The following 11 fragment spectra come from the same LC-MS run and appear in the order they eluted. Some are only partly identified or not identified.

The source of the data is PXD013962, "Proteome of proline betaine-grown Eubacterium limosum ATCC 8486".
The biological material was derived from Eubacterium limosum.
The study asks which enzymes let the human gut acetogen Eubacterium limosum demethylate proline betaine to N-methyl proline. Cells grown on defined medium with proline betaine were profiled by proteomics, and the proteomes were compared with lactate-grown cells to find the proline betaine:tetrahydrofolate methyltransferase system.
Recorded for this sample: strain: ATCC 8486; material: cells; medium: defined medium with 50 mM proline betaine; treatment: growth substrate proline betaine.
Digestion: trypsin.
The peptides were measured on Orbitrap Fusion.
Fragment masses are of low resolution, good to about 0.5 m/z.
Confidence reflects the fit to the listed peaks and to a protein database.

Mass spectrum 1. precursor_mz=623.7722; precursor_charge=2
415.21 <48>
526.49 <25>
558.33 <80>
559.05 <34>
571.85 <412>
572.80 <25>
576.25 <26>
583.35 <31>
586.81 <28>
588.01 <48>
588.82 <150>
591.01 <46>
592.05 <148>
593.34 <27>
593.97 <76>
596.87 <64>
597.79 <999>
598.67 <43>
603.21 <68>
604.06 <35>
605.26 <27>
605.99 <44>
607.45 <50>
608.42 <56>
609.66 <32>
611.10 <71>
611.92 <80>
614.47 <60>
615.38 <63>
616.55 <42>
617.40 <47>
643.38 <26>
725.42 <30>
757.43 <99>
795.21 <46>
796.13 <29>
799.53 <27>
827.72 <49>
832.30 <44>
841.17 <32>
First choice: MPGGM(ox)PGGMPGNK, probability 0.80; M(ox)PGGMPGGMPGNK, probability 0.10
Protein match: Nucleoid-associated protein B2M23_11715 (B2M23_11715, A0A0U3FEL4) | Protein positions: 7-19
Peak identities under the best match:
m/z 757.43: y8
m/z 603.21: y6
m/z 415.21: y4
m/z 832.30: b9
m/z 604.06: y6 isotope

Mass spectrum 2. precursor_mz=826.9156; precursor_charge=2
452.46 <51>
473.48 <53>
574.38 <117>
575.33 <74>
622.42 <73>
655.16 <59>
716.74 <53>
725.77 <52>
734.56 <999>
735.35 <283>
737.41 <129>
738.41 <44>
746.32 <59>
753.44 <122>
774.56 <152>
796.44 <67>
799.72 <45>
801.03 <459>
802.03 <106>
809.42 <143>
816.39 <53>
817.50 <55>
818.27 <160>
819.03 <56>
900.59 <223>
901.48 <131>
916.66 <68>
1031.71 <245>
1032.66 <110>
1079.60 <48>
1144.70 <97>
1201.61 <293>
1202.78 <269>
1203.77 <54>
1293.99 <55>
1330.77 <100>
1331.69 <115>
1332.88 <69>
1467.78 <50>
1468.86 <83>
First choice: GKHEGLMYYTLGQR, probability 0.99
Calculated monoisotopic mass: 1651.8141 Da | Intensity explained: 62% | Backbone bonds with an ion: 9 of 13 | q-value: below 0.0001 | Protein match: tRNA-specific 2-thiouridylase MnmA (mnmA, A0AAC9QVR7) | Protein positions: 225-238
Peak identities:
m/z 734.56: y12++
m/z 1201.61: y10
m/z 1202.78: y10 isotope
m/z 1031.71: y8
m/z 900.59: y7
m/z 818.27: precursor-H2O++
m/z 901.48: y7 isotope
m/z 737.41: y6
m/z 753.44: b7
m/z 574.38: y5
m/z 1032.66: y8 isotope
m/z 1330.77: y11
m/z 1144.70: y9
m/z 622.42: b6
m/z 916.66: b8
m/z 473.48: y4
m/z 452.46: b4
m/z 1467.78: y12
m/z 1079.60: b9
m/z 738.41: y6 isotope

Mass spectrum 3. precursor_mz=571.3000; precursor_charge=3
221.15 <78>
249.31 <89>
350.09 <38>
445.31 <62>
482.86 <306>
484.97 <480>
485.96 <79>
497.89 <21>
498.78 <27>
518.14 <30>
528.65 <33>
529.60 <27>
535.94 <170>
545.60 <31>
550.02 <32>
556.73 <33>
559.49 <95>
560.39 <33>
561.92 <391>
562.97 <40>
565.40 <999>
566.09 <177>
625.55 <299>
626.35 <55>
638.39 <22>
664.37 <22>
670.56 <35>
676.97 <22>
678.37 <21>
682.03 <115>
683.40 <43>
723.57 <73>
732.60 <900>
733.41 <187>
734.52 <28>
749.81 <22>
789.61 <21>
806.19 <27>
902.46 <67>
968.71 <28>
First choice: TFTITTSAGETKIGER, probability 0.90
Calculated monoisotopic mass: 1710.8788 Da | Intensity explained: 54% | Backbone bonds with an ion: 4 of 15 | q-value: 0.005 | Protein match: Proline betaine:corrinoid methyltransferase (mtpB, P0DX09) | Protein positions: 73-88
Peak identities:
m/z 565.40: precursor-H2O+++
m/z 732.60: y14++
m/z 482.86: y14-H2O+++
m/z 625.55: y12++
m/z 682.03: y13++
m/z 249.31: b2
m/z 221.15: a2
m/z 806.19: y15++

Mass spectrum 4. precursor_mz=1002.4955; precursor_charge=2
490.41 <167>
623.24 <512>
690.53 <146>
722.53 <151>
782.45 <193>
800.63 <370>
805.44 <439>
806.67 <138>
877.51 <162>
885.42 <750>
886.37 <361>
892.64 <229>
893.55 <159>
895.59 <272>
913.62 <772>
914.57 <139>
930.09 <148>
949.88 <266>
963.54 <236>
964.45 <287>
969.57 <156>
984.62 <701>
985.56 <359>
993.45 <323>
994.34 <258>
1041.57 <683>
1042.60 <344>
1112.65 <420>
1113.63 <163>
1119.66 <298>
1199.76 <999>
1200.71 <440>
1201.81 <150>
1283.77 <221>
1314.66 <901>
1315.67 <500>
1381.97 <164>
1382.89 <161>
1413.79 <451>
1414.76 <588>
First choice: KFTTLVDSAGVYVNC(cam)SSR, probability 0.99
Calculated monoisotopic mass: 2002.9782 Da | Intensity explained: 70% | Backbone bonds with an ion: 9 of 17 | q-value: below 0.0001 | Protein match: Gamma-glutamyl phosphate reductase (proA, A0ABT5UT19) | Protein positions: 350-367
Peak identities:
m/z 1199.76: y11
m/z 1314.66: y12
m/z 885.42: y7
m/z 984.62: y8
m/z 1041.57: y9
m/z 623.24: y5
m/z 1315.67: y12 isotope
m/z 1413.79: y13
m/z 1200.71: y11 isotope
m/z 805.44: b7
m/z 1112.65: y10
m/z 886.37: y7 isotope
m/z 985.56: y8 isotope
m/z 1042.60: y9 isotope
m/z 993.45: precursor-H2O++
m/z 1119.66: b11
m/z 963.54: b9
m/z 892.64: b8
m/z 1381.97: b13
m/z 1113.63: y10 isotope
m/z 1382.89: b13 isotope
m/z 893.55: b8 isotope
m/z 722.53: y6
m/z 690.53: b6

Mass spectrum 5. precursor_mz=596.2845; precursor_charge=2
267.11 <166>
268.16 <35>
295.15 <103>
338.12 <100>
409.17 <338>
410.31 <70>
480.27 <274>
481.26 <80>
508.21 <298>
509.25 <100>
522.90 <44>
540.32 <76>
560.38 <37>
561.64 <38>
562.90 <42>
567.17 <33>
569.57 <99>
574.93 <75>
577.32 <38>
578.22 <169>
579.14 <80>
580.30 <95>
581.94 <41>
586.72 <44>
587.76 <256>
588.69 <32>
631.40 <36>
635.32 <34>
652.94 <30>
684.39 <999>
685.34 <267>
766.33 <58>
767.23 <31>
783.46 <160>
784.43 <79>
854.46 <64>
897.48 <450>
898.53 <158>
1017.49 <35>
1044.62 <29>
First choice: FFNVSGMAYR, probability 0.99
Calculated monoisotopic mass: 1190.5543 Da | Intensity explained: 80% | Backbone bonds with an ion: 7 of 9 | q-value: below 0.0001
Peak identities:
m/z 684.39: y6
m/z 897.48: y8
m/z 409.17: b3 or y3
m/z 508.21: b4
m/z 480.27: a4
m/z 685.34: y6 isotope
m/z 578.22: b5-NH3
m/z 267.11: a2
m/z 783.46: y7
m/z 898.53: y8 isotope
m/z 295.15: b2
m/z 338.12: y2
m/z 509.25: b4 isotope
m/z 580.30: y5-NH3
m/z 579.14: b5-NH3 isotope
m/z 784.43: y7 isotope
m/z 540.32: y4
m/z 854.46: b8
m/z 522.90: y9++
m/z 577.32: b5-H2O
m/z 1017.49: b9
m/z 635.32: b6-NH3
m/z 1044.62: y9

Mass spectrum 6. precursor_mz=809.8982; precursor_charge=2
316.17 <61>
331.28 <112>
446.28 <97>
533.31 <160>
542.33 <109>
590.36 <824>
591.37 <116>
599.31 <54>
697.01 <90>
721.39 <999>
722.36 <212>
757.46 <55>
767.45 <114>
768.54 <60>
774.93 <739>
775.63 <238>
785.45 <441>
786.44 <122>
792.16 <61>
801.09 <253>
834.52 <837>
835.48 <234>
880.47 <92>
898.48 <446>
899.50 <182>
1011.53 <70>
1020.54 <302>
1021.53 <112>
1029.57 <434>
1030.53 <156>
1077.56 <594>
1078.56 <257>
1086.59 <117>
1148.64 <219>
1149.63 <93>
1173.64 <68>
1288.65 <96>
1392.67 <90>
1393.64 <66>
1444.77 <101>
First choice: LLDEAGWIMGSDGVR, probability 0.99
Calculated monoisotopic mass: 1617.7821 Da | Intensity explained: 88% | Backbone bonds with an ion: 11 of 14 | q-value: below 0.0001 | Protein match: Nickel ABC transporter, nickel/metallophore periplasmic binding protein (B2M23_19525, A0AAC9QXG5) | Protein positions: 348-362
Peak identities:
m/z 721.39: y7
m/z 834.52: y8
m/z 590.36: y6
m/z 1077.56: y10
m/z 898.48: b8
m/z 785.45: b7
m/z 1029.57: b9
m/z 1020.54: y9
m/z 1078.56: y10 isotope
m/z 801.09: precursor-H2O++
m/z 835.48: y8 isotope
m/z 1148.64: y11
m/z 722.36: y7 isotope
m/z 899.50: b8 isotope
m/z 533.31: y5
m/z 1030.53: b9 isotope
m/z 786.44: b7 isotope
m/z 1086.59: b10
m/z 591.37: y6 isotope
m/z 767.45: b7-H2O
m/z 331.28: y3
m/z 1021.53: y9 isotope
m/z 542.33: b5
m/z 1444.77: b14
m/z 446.28: y4
m/z 1288.65: b12
m/z 1149.63: y11 isotope
m/z 880.47: b8-H2O
m/z 697.01: y13++
m/z 1392.67: y13
m/z 1011.53: b9-H2O
m/z 1173.64: b11
m/z 1393.64: y13 isotope
m/z 768.54: b7-H2O isotope
m/z 757.46: a7
m/z 599.31: b6

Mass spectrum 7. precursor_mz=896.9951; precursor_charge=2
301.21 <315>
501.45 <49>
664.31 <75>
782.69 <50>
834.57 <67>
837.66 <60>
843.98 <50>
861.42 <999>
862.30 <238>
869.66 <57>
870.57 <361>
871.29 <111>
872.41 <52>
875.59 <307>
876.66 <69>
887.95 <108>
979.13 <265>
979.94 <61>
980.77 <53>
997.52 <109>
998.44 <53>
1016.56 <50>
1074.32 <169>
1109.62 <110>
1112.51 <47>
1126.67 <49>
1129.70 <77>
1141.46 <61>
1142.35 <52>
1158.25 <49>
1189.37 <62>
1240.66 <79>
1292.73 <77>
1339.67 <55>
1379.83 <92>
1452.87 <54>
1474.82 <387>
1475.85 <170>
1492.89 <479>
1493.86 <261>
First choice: GLAVLVNEGYIYSIPGK, probability 0.99
Calculated monoisotopic mass: 1791.9771 Da | Intensity explained: 43% | Backbone bonds with an ion: 10 of 16 | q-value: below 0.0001
Peak identities:
m/z 1492.89: b14
m/z 1474.82: b14-H2O
m/z 301.21: y3
m/z 1493.86: b14 isotope
m/z 1109.62: y10-NH3
m/z 997.52: y9
m/z 887.95: precursor-H2O++
m/z 1379.83: b13
m/z 1240.66: y11
m/z 1129.70: b11
m/z 1292.73: b12
m/z 664.31: y6
m/z 1339.67: y12
m/z 1452.87: y13
m/z 998.44: y9 isotope
m/z 1016.56: b10
m/z 1126.67: y10
m/z 501.45: y5
m/z 1112.51: b11-NH3

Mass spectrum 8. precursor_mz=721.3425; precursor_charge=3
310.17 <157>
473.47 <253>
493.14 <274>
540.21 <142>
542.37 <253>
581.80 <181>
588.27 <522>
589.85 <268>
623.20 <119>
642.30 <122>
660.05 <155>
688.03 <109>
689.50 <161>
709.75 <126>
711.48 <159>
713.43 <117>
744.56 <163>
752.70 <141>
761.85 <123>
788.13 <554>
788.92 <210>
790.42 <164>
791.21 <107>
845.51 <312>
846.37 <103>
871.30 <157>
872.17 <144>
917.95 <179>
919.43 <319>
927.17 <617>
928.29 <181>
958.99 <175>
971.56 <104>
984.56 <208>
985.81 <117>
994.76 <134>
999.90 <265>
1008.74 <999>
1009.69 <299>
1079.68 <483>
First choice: DKDAVLASALVC(cam)EMADYYK, probability 0.99
Calculated monoisotopic mass: 2161.0071 Da | Intensity explained: 56% | Backbone bonds with an ion: 9 of 18 | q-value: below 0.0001
Peak identities:
m/z 1008.74: b18++
m/z 927.17: b17++
m/z 788.13: b15++
m/z 588.27: y4
m/z 919.43: y7
m/z 845.51: b16++
m/z 493.14: b10++
m/z 589.85: y9++
m/z 542.37: b11++
m/z 984.56: b10
m/z 917.95: b17-H2O++
m/z 790.42: y6
m/z 310.17: y2
m/z 540.21: y8++
m/z 642.30: b6 or y5-NH3
m/z 713.43: b7

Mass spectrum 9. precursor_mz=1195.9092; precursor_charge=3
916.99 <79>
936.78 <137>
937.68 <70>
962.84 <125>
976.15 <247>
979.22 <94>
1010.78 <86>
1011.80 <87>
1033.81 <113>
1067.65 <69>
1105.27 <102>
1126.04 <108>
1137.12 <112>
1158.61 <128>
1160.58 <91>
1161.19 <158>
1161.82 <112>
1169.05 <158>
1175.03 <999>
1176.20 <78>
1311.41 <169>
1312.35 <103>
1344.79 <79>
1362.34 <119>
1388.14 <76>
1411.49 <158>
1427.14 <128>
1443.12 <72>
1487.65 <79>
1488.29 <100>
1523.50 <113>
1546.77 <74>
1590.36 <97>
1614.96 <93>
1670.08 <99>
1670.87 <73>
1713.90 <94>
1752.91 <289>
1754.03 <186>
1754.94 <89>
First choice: LPTNDAAEC(cam)EVIKEEVAGLSDHMNVEVM(ox)EIVK, probability 0.65; LPTNDAAEC(cam)EVIKEEVAGLSDHM(ox)NVEVMEIVK, probability 0.20
Protein match: Electron transfer flavoprotein subunit alpha (B2M23_01170, A0A0U3GD27) | Protein positions: 172-203
Peak identities under the best match:
m/z 1158.61: y31+++
m/z 1427.14: b26++
m/z 1362.34: b25++
m/z 1523.50: y27++
m/z 1033.81: b28+++
m/z 1137.12: y20++
m/z 1126.04: y30+++
m/z 1487.65: y26++
m/z 1344.79: y11
m/z 1388.14: y24++
m/z 1546.77: y13
m/z 1443.12: y25-H2O++

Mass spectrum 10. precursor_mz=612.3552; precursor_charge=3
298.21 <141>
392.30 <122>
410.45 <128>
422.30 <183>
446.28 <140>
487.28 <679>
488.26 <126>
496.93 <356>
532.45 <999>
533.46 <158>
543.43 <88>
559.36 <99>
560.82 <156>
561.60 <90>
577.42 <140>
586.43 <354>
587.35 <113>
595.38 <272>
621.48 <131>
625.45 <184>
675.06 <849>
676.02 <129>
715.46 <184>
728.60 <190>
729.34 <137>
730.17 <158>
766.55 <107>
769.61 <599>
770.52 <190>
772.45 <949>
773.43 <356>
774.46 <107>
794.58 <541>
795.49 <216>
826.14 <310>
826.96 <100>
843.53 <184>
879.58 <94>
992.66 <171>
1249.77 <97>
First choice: ALLPIIEEIAGEVPATAK, probability 0.99
Calculated monoisotopic mass: 1834.0452 Da | Intensity explained: 71% | Backbone bonds with an ion: 10 of 17 | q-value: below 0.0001 | Protein match: Thioredoxin (B2M23_03015, A0AAC9W259) | Protein positions: 38-55
Peak identities:
m/z 532.45: b10++
m/z 772.45: y8
m/z 675.06: b13++
m/z 487.28: y5
m/z 769.61: y15++
m/z 496.93: b9++
m/z 773.43: y8 isotope
m/z 586.43: y6
m/z 826.14: y16++
m/z 843.53: y9
m/z 625.45: b12++
m/z 715.46: y7
m/z 422.30: y9++
m/z 992.66: b9
m/z 560.82: b11++
m/z 298.21: b3
m/z 621.48: b6
m/z 488.26: y5 isotope
m/z 587.35: y6 isotope
m/z 1249.77: b12
m/z 879.58: b8
m/z 543.43: y11++

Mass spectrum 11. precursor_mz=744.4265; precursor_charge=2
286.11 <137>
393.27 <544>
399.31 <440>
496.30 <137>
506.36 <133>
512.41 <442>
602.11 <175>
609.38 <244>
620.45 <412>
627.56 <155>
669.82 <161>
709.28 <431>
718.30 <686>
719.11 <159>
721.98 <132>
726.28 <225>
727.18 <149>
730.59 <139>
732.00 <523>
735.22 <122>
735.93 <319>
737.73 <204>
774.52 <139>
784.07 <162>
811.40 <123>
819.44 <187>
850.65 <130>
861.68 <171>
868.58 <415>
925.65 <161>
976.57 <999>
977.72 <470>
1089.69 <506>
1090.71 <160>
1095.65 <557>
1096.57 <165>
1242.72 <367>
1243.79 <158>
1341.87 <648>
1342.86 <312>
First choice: GDILIDLQNLFVK, probability 0.99
Calculated monoisotopic mass: 1486.8395 Da | Intensity explained: 64% | Backbone bonds with an ion: 9 of 12 | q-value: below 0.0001
Peak identities:
m/z 976.57: y8
m/z 1341.87: b12
m/z 1095.65: b10
m/z 393.27: y3
m/z 1089.69: y9
m/z 977.72: y8 isotope
m/z 512.41: b5
m/z 399.31: b4
m/z 868.58: b8
m/z 620.45: y5
m/z 1242.72: b11
m/z 1342.86: b12 isotope
m/z 609.38: b6-H2O
m/z 602.11: y10++
m/z 861.68: y7
m/z 1096.57: b10 isotope
m/z 1090.71: y9 isotope
m/z 1243.79: b11 isotope
m/z 286.11: b3
m/z 506.36: y4
m/z 850.65: b8-H2O